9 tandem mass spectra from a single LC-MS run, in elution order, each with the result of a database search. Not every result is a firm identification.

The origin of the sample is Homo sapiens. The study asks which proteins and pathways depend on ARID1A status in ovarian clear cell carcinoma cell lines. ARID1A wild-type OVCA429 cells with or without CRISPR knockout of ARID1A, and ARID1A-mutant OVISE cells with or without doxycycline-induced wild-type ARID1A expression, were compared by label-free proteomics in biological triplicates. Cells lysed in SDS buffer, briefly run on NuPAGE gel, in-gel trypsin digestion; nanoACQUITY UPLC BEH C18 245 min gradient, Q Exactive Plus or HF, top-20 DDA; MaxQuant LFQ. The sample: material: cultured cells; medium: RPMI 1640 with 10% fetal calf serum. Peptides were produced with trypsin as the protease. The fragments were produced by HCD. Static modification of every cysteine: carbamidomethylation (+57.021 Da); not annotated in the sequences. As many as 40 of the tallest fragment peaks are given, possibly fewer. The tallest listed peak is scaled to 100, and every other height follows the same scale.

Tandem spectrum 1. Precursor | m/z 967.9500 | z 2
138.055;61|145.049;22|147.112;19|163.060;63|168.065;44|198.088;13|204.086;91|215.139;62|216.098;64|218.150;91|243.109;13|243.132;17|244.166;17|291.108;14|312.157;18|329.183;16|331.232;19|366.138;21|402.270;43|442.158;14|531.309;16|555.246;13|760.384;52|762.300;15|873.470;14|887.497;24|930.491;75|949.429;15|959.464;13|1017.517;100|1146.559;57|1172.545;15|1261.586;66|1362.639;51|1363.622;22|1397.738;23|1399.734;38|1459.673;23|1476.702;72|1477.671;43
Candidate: ELSQN[Deamidated]TDESGLNDEAIAK
Certainty: possible
Not ruled out: ELSQNTDESGLNDEAIAK as its M+1 isotope, unlikely
Identified fragments (top candidate):
147.112	y1
198.088	int SQ-18
215.139	a2
216.098	int SQ
218.150	y2
243.132	b2
312.157	b3-18
329.183	int LSQ
331.232	y3
402.270	y4
531.309	y5
555.246	b5-18
760.384	y7
873.470	y8
930.491	y9
1017.517	y10
1146.559	y11
1261.586	y12
1362.639	y13
1459.673	y14-18
1477.671	y14

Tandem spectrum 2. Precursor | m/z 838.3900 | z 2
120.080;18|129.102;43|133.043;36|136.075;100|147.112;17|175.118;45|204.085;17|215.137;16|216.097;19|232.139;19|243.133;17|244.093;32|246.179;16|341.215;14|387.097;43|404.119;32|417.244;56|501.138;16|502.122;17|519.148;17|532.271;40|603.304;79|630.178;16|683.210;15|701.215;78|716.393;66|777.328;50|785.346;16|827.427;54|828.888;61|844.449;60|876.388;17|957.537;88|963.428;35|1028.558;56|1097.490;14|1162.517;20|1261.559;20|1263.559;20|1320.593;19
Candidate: QDCDQALQLADGNVK as its M+1 isotope
Certainty: probable
Not ruled out: none
Identified fragments:
129.102	y1-18
133.043	C(cam) immonium
147.112	y1
216.097	a2
244.093	b2
246.179	y2
387.097	b3-17
404.119	b3
417.244	y4
501.138	b4-18
502.122	b4-17
519.148	b4
532.271	y5
603.304	y6
630.178	b5-17
701.215	b6-17
716.393	y7
827.427	y8-17
828.888	parent-18^2
844.449	y8
957.537	y9
1028.558	y10

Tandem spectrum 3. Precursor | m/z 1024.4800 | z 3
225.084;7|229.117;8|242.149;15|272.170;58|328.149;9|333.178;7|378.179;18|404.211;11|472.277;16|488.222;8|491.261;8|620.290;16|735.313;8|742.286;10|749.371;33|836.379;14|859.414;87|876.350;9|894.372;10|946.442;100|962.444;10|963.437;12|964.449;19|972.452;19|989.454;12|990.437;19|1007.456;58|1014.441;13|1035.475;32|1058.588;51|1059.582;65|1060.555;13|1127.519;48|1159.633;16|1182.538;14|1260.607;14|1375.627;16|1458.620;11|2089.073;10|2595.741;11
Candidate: VEGSPTEEANLPTELQDNSLSPAASEAGEK as its M+1 isotope
Certainty: probable
Not ruled out: none
Identified fragments:
229.117	b2
328.149	int PTE
333.178	y3
404.211	y4
620.290	y6
859.414	y9
946.442	y10
972.452	y19^2
1014.441	b10
1127.519	b11
1260.607	y13
1375.627	y14

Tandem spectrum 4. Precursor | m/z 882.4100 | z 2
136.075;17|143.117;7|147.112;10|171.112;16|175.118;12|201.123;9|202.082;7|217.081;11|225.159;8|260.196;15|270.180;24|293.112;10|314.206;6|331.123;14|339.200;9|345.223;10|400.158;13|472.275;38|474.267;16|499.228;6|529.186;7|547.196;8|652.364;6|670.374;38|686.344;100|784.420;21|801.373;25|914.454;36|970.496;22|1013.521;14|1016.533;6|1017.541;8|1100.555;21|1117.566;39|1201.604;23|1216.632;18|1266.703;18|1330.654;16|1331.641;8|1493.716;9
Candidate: TDNSEVFWNPTPDIK as its M+1 isotope
Certainty: probable
Not ruled out: none
Identified fragments:
147.112	y1
217.081	b2
260.196	y2
331.123	b3
472.275	y4
499.228	int WNPT
529.186	b5-18
547.196	b5
652.364	y6-18
670.374	y6
784.420	y7
970.496	y8
1117.566	y9
1216.632	y10

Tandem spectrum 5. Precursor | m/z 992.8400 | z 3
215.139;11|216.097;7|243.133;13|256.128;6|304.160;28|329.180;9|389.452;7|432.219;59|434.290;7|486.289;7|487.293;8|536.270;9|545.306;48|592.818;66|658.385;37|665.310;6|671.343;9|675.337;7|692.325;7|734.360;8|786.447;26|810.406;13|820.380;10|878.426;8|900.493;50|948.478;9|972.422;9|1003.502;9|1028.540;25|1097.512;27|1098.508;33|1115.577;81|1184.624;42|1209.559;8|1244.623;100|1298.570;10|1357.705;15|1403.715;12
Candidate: LASSEGFQKPSASLSQLESQNQLLQER as its M+1 isotope
Certainty: probable
Not ruled out: LASSEGFQKPSASLSQ[Deamidated]LESQNQLLQER, unlikely
A deamidated peptide is hard to tell from a heavier isotope of the unmodified one.
Identified fragments (top candidate):
215.139	int LE-28
216.097	int SQ
243.133	int LE
256.128	int PSA
304.160	y2
329.180	int LSQ
432.219	y3
545.306	y4
658.385	y5
692.325	b7
786.447	y6
820.380	b8
900.493	y7
948.478	b9
1028.540	y8
1115.577	y9
1244.623	y10
1357.705	y11
1403.715	b14

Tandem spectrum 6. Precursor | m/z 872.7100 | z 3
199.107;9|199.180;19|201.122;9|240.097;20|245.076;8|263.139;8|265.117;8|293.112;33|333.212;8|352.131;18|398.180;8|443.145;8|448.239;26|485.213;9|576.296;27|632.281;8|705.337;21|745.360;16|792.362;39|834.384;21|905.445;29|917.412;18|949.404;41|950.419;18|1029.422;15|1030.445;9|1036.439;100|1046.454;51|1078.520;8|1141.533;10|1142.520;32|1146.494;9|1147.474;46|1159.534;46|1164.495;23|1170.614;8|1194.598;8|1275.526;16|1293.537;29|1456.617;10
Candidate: SPWNFLGDELYEQSDEEQDSVK as its M+1 isotope
Certainty: probable
Not ruled out: none
Identified fragments:
245.076	int DE
265.117	int YE-28
293.112	int YE
333.212	y3
398.180	int PWN
448.239	y4
485.213	b4
576.296	y5
632.281	b5
705.337	y6
745.360	b6
834.384	y7
917.412	b8
949.404	y8
1029.422	b9-17
1036.439	y9
1046.454	b9
1141.533	b10-18
1142.520	b10-17
1146.494	y10-18
1147.474	y10-17
1159.534	b10
1164.495	y10
1275.526	y11-18
1293.537	y11

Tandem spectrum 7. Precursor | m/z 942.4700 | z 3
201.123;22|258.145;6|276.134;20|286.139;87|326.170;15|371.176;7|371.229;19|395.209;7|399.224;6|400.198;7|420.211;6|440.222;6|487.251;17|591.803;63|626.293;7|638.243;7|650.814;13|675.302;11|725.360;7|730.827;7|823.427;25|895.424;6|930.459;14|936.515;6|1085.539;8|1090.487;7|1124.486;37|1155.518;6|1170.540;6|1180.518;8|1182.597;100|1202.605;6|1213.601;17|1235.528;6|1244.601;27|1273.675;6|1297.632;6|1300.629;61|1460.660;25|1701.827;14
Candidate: GIDIPEVNWVLQYDPPSNASAFVHR as its M+1 isotope
Certainty: likely
Not ruled out: GIDIPEVN[Deamidated]WVLQYDPPSNASAFVHR, unlikely
A deamidated peptide is hard to tell from a heavier isotope of the unmodified one.
Identified fragments (top candidate):
258.145	a3
286.139	b3
326.170	int DIP
371.229	a4
399.224	b4
400.198	int VNW
591.803	y11^2
626.293	int PEVNW
725.360	int PEVNWV
1085.539	y10
1182.597	y11
1213.601	y21^2
1297.632	y12
1701.827	y15

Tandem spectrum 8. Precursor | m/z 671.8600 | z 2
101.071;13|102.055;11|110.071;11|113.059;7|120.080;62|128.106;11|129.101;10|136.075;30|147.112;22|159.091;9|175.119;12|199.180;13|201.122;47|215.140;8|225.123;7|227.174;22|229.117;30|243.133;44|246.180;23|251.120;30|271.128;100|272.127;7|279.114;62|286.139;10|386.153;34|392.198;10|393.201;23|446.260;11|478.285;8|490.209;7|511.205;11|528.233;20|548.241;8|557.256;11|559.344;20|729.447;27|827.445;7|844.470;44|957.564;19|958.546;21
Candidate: [Carbamyl]-DLNLDGIIAEVK
Certainty: probable
Not ruled out: none
Identified fragments:
102.055	E immonium
129.101	y1-18
147.112	y1
246.180	y2
272.127	b2
286.139	int LDG
446.260	y4
559.344	y5
729.447	y7
827.445	y8-17
844.470	y8
957.564	y9

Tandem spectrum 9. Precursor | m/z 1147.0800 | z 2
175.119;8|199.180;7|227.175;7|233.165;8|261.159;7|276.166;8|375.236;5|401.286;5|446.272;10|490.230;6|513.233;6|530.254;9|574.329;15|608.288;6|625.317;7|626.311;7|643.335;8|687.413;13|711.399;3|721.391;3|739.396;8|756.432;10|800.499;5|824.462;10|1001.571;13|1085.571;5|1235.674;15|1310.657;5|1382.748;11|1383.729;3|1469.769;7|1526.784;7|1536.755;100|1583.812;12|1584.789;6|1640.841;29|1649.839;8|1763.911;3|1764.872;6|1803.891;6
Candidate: ILTNSNLPEEELDFFEILR as its M+1 isotope
Certainty: possible
Not ruled out: ILTNSN[Deamidated]LPEEELDFFEILR, unlikely
A deamidated peptide is hard to tell from a heavier isotope of the unmodified one.
Identified fragments (top candidate):
175.119	y1
199.180	a2
227.175	b2
401.286	y3
626.311	b6-17
643.335	b6
739.396	b7-17
824.462	y6
1310.657	y10
1536.755	y12
1649.839	y13